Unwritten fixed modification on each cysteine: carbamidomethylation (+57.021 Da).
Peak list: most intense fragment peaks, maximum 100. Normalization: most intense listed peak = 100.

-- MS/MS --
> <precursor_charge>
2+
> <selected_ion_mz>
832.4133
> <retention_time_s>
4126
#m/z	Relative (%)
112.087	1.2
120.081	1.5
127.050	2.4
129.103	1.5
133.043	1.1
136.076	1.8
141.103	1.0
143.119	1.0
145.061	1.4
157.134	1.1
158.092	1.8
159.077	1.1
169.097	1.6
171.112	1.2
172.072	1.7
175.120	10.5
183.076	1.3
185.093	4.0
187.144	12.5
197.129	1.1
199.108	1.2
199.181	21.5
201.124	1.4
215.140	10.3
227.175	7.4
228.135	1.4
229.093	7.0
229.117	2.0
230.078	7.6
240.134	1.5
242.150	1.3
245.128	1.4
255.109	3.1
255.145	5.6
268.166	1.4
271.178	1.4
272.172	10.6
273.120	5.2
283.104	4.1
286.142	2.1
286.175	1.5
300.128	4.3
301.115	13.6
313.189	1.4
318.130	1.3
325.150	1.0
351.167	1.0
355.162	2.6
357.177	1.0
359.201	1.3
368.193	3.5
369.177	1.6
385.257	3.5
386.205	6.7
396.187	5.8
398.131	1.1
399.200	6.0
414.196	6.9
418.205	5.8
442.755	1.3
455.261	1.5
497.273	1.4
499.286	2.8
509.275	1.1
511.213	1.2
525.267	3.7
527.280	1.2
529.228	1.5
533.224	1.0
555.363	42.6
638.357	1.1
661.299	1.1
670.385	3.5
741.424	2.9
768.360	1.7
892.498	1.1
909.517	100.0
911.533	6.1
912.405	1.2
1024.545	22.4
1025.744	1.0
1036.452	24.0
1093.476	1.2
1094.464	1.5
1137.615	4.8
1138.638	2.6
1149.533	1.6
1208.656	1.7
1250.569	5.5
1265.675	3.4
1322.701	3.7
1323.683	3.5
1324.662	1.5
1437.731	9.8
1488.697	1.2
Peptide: TLAQLTPFMQDQDR
Est. probability: 0.90
Other contenders: TLAQTLPFMQDQDR - 0.05
Two adjacent residues could be the other way round.
Modified residues: none
Molecular formula: C71H114N20O24S
Monoisotopic mass: 1662.8036 Da
Cleavages seen: 8 of 13
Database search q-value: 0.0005
From protein: M3 family oligoendopeptidase (HMPREF9195_00011, A0AA87THH3)
Order taken from the database: T1-L2, L5-T6, P7-M9, Q12-D13
Labelled peaks (best match):
112.087	imm(R-NH3)
120.081	imm(F)
158.092	y1-NH3
175.120	y1
187.144	a2
197.129	b2-H2O
215.140	b2
268.166	b3-H2O
273.120	y2-NH3
286.175	b3
418.205	y3
533.224	y4
661.299	y5
1036.452	y8
1250.569	y10
Probably co-isolated: ILNGGAIDPAADGLLPR (2+), giving b2 227.175, y2 272.172, y3 385.257, b5 455.261, y5 555.363, y6 670.385, y7 741.424, y9 909.517, y10 1024.545, y12 1208.656, y14 1322.701

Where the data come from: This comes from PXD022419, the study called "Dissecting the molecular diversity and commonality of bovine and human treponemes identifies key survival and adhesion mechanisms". Recorded for this sample: organism: Treponema sp. T19; material: cell pellet. Proteolysis: trypsin. Instrument = Q Exactive.